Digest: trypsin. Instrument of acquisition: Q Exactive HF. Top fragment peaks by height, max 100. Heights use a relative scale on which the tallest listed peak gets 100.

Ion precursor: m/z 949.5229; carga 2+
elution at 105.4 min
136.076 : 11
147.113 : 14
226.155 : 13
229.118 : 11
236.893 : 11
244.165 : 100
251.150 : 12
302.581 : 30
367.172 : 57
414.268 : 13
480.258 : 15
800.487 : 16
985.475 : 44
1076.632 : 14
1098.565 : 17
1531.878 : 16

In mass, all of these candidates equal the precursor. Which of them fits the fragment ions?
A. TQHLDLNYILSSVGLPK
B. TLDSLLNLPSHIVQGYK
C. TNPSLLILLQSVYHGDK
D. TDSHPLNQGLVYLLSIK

A fits best. Matches among the b and y ions: 10 for A, 2 for B, 1 for C and 1 for D.

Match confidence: 99%
Peak annotations: 244.165 -> y2, 367.172 -> b3, 985.475 -> b8, 1098.565 -> b9, 800.487 -> y8, 1531.878 -> y14, 480.258 -> b4, 147.113 -> y1, 1076.632 -> y10, 226.155 -> y2-H2O, 414.268 -> y4, 251.150 -> internal HL, 136.076 -> imm(Y), 229.118 -> internal LD